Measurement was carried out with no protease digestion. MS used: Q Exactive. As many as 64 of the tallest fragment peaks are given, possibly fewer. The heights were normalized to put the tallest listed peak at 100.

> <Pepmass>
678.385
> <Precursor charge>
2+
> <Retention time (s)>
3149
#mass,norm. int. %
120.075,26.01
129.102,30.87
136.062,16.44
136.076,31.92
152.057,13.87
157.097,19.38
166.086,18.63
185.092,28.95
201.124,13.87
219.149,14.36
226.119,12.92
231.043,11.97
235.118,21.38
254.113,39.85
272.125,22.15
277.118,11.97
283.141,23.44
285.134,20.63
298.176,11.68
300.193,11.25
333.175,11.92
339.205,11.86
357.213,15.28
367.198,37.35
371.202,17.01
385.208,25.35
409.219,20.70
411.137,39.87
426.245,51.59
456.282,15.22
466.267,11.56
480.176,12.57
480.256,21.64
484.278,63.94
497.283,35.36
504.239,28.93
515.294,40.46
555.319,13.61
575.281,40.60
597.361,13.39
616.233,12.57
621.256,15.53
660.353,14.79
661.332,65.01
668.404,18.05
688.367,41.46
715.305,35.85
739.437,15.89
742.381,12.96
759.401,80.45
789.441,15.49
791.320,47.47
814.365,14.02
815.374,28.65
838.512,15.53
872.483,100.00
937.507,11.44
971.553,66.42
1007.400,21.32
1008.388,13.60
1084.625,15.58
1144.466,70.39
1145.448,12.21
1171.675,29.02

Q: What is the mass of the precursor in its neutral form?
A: Neutral mass = 2 × (m/z − 1.00728) = 1354.755 Da.

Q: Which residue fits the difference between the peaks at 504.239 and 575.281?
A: The gap equals 71.042 and corresponds to alanine (A), which has a residue mass of 71.037.

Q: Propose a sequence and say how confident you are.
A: SPSIVIALAGNKAD
How sure: 0.99

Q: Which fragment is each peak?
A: [(157.097, "a2"), (185.092, "b2"), (201.124, "internal SI"), (254.113, "b3-H2O"), (272.125, "b3"), (298.176, "internal PSI"), (300.193, "internal SIV"), (333.175, "y3"), (357.213, "a4"), (367.198, "b4-H2O"), (371.202, "y8-H2O^2"), (385.208, "b4"), (456.282, "a5"), (466.267, "b5-H2O"), (484.278, "b5"), (504.239, "y5"), (575.281, "y6"), (597.361, "b6"), (668.404, "b7"), (688.367, "y7"), (742.381, "y8-NH3"), (759.401, "y8"), (872.483, "y9"), (971.553, "y10"), (1084.625, "y11"), (1171.675, "y12")]

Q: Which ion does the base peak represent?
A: At m/z 872.483: y9, corresponding to the last 9 residues (IALAGNKAD), charge 1+.

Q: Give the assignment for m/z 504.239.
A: m/z 504.239, ion y5, the last 5 residues (GNKAD), charge 1+.

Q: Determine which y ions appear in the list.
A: y3, y5, y6, y7, y8, y9, y10, y11 and y12.